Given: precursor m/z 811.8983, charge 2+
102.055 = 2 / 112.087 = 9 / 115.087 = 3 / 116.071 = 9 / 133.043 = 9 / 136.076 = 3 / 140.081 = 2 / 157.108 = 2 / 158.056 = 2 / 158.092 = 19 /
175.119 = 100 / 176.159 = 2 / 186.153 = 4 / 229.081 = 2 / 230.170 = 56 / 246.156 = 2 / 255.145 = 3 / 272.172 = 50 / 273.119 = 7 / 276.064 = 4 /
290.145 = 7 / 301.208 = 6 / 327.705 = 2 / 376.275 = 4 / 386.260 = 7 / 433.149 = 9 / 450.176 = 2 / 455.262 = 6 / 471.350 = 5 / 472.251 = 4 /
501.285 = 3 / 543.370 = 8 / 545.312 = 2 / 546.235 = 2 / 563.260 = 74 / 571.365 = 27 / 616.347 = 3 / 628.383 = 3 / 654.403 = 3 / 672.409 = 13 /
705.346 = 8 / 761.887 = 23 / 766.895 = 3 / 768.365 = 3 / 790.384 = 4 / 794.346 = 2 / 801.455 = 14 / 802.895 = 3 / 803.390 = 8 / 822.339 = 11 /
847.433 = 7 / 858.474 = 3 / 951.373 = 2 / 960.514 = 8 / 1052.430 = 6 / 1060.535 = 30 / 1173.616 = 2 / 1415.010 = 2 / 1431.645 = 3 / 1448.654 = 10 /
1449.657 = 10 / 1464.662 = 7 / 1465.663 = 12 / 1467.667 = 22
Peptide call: (tmt)-LK(succ)TEGSDLC(cam)DR
Confidence in the match: 0.90
Modified residues: a TMT 6/10/11-plex tag on the N-terminus, succinylation on K2 and carbamidomethylation on C9 | Precursor error: +0.0 ppm | Species: Mus musculus | Neutral mass: 1621.782 Da
Peak identities:
175.119 → y1
563.260 → y4
230.170 → cleaved tag
1060.535 → b7
571.365 → b2
158.092 → y1-NH3
801.455 → b4
672.409 → b3
822.339 → y7
112.087 → imm(R-NH3)
133.043 → imm(C(cam))
433.149 → y3-NH3
543.370 → a2
803.390 → prec-NH3^2
290.145 → y2
273.119 → y2-NH3
1052.430 → y9
276.064 → int C(cam)D
654.403 → b3-H2O
858.474 → b5
802.895 → prec-H2O^2
1431.645 → b10-NH3
102.055 → imm(E)
546.235 → y4-NH3
157.108 → y1-H2O
1173.616 → b8
450.176 → y3
951.373 → y8

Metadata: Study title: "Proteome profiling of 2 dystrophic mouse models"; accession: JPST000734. Sample from Mus musculus. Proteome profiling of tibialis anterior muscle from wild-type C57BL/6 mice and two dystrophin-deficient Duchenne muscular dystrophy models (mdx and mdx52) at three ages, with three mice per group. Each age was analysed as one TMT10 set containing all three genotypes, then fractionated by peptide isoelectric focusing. Experimental condition: strain: C57BL/6 background; material: tibialis anterior muscle; health: mixed: healthy and Duchenne muscular dystrophy models; time: 16 weeks of age; multiplexed genotypes: wild type, mdx, mdx52 (3 mice each); fraction: IEF fraction 10. Proteins were proteolysed with trypsin. Measured on Q Exactive (HCD).